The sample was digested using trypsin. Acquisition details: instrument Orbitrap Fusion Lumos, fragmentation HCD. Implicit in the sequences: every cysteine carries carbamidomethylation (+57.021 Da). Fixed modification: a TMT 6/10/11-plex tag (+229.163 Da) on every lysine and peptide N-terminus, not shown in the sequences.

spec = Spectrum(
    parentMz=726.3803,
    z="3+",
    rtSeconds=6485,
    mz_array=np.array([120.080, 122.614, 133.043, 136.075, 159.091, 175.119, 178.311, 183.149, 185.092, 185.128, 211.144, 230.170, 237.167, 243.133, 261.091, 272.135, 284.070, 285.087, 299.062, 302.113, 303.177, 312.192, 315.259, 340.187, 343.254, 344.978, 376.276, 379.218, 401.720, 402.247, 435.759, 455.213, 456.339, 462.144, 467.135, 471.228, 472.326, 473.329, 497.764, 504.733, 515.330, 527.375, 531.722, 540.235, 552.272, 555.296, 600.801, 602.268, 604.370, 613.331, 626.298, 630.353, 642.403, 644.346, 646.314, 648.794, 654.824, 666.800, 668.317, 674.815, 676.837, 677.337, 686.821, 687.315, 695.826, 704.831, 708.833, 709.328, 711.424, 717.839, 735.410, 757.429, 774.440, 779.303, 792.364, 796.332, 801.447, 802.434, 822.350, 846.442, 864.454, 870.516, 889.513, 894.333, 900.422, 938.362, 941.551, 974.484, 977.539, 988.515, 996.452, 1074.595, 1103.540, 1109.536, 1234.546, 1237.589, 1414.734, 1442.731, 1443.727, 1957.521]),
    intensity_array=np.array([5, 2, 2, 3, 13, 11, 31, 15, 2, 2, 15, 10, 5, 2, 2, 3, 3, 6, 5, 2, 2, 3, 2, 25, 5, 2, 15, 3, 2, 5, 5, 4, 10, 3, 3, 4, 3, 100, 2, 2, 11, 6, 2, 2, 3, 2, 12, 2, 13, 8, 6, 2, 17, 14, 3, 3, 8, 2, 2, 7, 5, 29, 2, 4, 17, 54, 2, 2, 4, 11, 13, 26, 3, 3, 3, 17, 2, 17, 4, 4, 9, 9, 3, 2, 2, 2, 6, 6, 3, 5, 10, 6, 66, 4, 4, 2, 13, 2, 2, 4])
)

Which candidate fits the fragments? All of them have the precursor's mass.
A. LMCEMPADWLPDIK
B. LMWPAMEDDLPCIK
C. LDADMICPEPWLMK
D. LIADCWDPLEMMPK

LIADCWDPLEMMPK, labeled D.

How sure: 0.99
Identified fragments:
- 133.043: C(cam) immonium
- 159.091: W immonium
- 230.170: whole tag
- 237.167: y2(2+)
- 315.259: a1
- 340.187: internal PLE
- 343.254: b1
- 376.276: y1
- 455.213: internal DPLE
- 456.339: b2
- 462.144: internal DCW
- 471.228: internal PLEM
- 473.329: y2
- 527.375: b3
- 602.268: internal PLEMM
- 604.370: y3
- 642.403: b4
- 735.410: y4
- 774.440: a5
- 802.434: b5
- 846.442: y5-H2O
- 864.454: y5
- 977.539: y6
- 988.515: b6
- 1074.595: y7
- 1103.540: b7
- 1414.734: a10
- 1442.731: b10
- 1443.727: b10 iso1